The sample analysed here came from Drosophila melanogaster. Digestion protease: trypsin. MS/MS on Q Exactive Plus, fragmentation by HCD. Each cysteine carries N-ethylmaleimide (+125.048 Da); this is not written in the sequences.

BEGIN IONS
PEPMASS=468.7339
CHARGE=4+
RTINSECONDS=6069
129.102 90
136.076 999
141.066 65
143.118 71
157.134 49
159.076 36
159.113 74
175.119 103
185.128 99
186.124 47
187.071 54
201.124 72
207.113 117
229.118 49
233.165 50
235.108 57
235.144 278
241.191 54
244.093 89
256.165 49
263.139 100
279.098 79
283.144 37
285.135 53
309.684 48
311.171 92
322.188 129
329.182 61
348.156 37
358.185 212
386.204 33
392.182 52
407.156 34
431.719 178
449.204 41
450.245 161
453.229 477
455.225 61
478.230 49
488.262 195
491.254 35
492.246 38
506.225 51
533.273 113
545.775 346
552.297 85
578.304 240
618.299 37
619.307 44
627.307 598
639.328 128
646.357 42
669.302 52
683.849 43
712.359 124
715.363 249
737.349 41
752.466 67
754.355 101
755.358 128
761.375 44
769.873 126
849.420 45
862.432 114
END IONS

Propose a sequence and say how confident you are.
{"VYADGIYDLFHQGHAR[Label:13C(6)15N(4)]": 0.99}

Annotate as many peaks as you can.
185.128: y1, 256.165: y2, 450.245: y4, 578.304: y5, 715.363: y6, 358.185: y6++, 862.432: y7, 431.719: y7++, 488.262: y8++, 545.775: y9++, 627.307: y10++, 683.849: y11++, 712.359: y12++, 769.873: y13++, 263.139: b2, 449.204: b4, 506.225: b5, 619.307: b6, 618.299: y10-H2O++, 235.144: a2, 478.230: a5, 159.076: AD-CO internal, 187.071: AD internal, 201.124: DL-CO internal, 207.113: YA-CO internal, 229.118: DL internal, 235.108: YA internal, 244.093: ADG internal, 279.098: YD internal, 285.135: FH internal, 392.182: IYD internal, 407.156: YADG internal, 136.076: imm. Y